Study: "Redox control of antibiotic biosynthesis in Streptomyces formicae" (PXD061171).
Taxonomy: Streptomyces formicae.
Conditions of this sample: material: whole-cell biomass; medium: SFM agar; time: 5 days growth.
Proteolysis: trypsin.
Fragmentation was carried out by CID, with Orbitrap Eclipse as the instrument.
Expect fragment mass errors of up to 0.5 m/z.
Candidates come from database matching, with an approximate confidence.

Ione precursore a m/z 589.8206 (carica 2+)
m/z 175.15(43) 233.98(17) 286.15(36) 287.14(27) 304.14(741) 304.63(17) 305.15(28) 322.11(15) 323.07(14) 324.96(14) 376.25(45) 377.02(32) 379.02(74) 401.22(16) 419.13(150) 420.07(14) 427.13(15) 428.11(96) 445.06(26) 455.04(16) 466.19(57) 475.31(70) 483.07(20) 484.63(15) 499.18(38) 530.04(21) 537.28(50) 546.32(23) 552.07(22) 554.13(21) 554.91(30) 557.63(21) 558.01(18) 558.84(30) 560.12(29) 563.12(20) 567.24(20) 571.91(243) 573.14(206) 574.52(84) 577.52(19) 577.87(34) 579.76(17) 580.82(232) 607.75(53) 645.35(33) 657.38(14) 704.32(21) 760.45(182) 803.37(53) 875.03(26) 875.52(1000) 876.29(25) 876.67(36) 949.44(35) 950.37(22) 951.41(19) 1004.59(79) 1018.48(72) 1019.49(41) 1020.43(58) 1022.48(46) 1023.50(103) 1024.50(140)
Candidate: (+304.21)-AVVADDER
Posterior probability: 99%
Modified residues: a TMTpro tag on the N-terminus | Formula: C43[13C]7H84N12[15N]2O18 | Monoisotopic mass: 1177.6264 Da | Share of listed intensity explained: 58% | Cleavages seen: 7 of 7 | Taxon: Streptomyces formicae | Measured neutral mass: 1177.627 Da
Explained peaks:
m/z 175.15(43) [y1] 233.98(17) [n/a] 286.15(36) [y2-H2O] 287.14(27) [n/a] 304.14(741) [y2] 304.63(17) [n/a] 305.15(28) [n/a] 322.11(15) [n/a] 323.07(14) [n/a] 324.96(14) [n/a] 376.25(45) [b1] 377.02(32) [n/a] 379.02(74) [n/a] 401.22(16) [n/a] 419.13(150) [y3] 420.07(14) [y3+i] 427.13(15) [n/a] 428.11(96) [n/a] 445.06(26) [n/a] 455.04(16) [n/a] 466.19(57) [n/a] 475.31(70) [b2] 483.07(20) [n/a] 484.63(15) [n/a] 499.18(38) [n/a] 530.04(21) [n/a] 537.28(50) [n/a] 546.32(23) [a3] 552.07(22) [n/a] 554.13(21) [n/a] 554.91(30) [n/a] 557.63(21) [n/a] 558.01(18) [n/a] 558.84(30) [n/a] 560.12(29) [n/a] 563.12(20) [n/a] 567.24(20) [n/a] 571.91(243) [n/a] 573.14(206) [n/a] 574.52(84) [b3] 577.52(19) [n/a] 577.87(34) [n/a] 579.76(17) [n/a] 580.82(232) [precursor-H2O^2] 607.75(53) [n/a] 645.35(33) [b4] 657.38(14) [n/a] 704.32(21) [y6] 760.45(182) [b5] 803.37(53) [y7] 875.03(26) [n/a] 875.52(1000) [b6] 876.29(25) [n/a] 876.67(36) [n/a] 949.44(35) [n/a] 950.37(22) [n/a] 951.41(19) [n/a] 1004.59(79) [b7] 1018.48(72) [n/a] 1019.49(41) [n/a] 1020.43(58) [n/a] 1022.48(46) [n/a] 1023.50(103) [n/a] 1024.50(140) [n/a]